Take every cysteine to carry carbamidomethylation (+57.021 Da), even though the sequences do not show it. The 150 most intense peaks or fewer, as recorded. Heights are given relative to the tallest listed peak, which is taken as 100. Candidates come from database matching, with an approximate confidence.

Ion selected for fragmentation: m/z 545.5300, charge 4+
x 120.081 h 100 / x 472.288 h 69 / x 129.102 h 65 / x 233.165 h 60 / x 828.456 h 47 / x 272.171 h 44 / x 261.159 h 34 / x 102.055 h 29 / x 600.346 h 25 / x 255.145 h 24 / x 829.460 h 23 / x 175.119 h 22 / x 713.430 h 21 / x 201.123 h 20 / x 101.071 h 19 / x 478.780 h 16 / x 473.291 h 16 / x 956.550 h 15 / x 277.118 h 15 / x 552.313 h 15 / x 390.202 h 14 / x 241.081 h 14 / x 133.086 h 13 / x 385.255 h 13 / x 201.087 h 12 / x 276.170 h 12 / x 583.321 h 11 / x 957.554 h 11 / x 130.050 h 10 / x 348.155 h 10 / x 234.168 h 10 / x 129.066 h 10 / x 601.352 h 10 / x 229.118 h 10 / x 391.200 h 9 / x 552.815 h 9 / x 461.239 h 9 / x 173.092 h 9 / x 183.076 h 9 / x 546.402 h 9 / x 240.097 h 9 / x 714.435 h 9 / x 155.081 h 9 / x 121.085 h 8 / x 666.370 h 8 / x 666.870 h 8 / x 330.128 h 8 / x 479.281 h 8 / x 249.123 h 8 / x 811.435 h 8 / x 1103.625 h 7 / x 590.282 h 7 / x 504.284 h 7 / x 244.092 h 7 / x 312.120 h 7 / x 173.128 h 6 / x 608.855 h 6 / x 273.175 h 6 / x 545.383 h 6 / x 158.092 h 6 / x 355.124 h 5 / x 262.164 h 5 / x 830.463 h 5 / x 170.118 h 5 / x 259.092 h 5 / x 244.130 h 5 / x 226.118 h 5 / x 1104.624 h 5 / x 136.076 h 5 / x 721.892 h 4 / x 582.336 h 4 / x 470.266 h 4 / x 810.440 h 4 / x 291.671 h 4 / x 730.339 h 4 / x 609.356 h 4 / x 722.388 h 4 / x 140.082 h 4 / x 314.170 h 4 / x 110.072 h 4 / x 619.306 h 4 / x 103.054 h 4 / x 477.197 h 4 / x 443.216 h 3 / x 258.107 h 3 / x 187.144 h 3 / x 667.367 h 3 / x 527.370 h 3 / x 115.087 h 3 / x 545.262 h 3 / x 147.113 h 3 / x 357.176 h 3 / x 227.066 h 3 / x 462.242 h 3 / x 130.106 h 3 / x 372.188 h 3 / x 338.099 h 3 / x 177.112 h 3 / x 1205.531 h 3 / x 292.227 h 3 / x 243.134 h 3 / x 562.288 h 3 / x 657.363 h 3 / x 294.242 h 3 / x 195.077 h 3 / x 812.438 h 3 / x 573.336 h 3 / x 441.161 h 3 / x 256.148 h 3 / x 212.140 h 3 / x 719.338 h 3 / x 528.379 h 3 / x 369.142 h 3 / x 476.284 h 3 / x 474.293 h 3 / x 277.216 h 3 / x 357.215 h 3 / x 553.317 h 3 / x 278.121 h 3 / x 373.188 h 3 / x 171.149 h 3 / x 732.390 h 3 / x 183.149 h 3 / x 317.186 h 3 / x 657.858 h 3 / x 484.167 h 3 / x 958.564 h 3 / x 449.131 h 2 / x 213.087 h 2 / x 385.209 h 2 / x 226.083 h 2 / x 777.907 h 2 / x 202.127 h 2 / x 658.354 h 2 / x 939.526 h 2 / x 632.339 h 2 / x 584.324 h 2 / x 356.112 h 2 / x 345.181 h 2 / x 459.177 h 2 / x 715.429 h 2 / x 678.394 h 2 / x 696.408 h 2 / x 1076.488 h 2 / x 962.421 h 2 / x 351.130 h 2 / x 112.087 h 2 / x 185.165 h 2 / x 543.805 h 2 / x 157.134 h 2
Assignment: LFEAEEQ[Deamidated]DLFKDIQSLPR, probability 60%; alternatively LFEAEEQDLFKDIQSLPR as its M+1 isotope, probability 40%
Measured neutral mass: 2178.091 Da
Fragment assignments for the first candidate: y1 = 175.12 | y2 = 272.17 | y3 = 385.26 | y4 = 472.29 | y5 = 600.35 | y6 = 713.43 | y6++ = 357.22 | y7 = 828.46 | y8 = 956.55 | y8++ = 478.78 | y9 = 1103.63 | y9++ = 552.31 | y10++ = 608.86 | y11++ = 666.37 | b2 = 261.16 | b3 = 390.20 | b4 = 461.24 | b5 = 590.28 | y1-NH3 = 158.09 | y2-NH3 = 255.15 | y5-H2O = 582.34 | y5-NH3 = 583.32 | y5-H2O++ = 291.67 | y6-NH3 = 696.41 | y7-H2O = 810.44 | y7-NH3 = 811.44 | y8-NH3 = 939.53 | y8-NH3++ = 470.27 | y9-NH3++ = 543.81 | y11-H2O++ = 657.36 | y12-H2O++ = 721.89 | b3-H2O = 372.19 | b10-H2O = 1205.53 | a2 = 233.17 | a5 = 562.29 | int. EA-CO = 173.09 | int. SL-CO = 173.13 | int. EA-H2O = 183.08 | int. EA = 201.09 | int. SL = 201.12 | int. DL = 229.12 | int. EE-H2O = 241.08 | int. KD = 244.13 | int. FE-CO = 249.12 | int. EE = 259.09 | int. FK = 276.17 | int. FE = 277.12 | int. EAE-H2O = 312.12 | int. EAE = 330.13 | int. FEA = 348.16 | int. DIQ = 357.18 | int. FKD = 391.20 | int. FEAE = 477.20 | int. DLFK = 504.28 | imm(Q) = 101.07 | imm(E) = 102.06 | imm(R-NH3) = 112.09 | imm(F) = 120.08 | imm(F) M+1 = 121.09 | int. SL M+1 = 202.13 | a2 M+1 = 234.17 | y2-NH3 M+1 = 256.15 | b2 M+1 = 262.16 | y2 M+1 = 273.18 | int. FE M+1 = 278.12 | b4 M+1 = 462.24 | y4 M+1 = 473.29 | y4 M+2 = 474.29 | y8++ M+1 = 479.28 | y9++ M+1 = 552.82 | y9++ M+2 = 553.32 | y5-NH3 M+1 = 584.32 | y5 M+1 = 601.35 | y10++ M+1 = 609.36 | y11++ M+1 = 666.87 | y11++ M+2 = 667.37 | y6 M+1 = 714.44 | y12-H2O++ M+1 = 722.39 | y7-NH3 M+1 = 812.44 | y7 M+1 = 829.46 | y7 M+2 = 830.46 | y8 M+1 = 957.55 | y8 M+2 = 958.56 | y9 M+1 = 1104.62

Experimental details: Taxonomy: Homo sapiens. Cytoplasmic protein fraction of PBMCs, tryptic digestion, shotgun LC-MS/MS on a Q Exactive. The sample: material: peripheral blood mononuclear cells; treatment: inflammatory stimulation; extract: cytoplasmic protein fraction; method: Q Exactive, shotgun LC-MS/MS. Proteins were cut into peptides with trypsin. Fragmentation was done with HCD.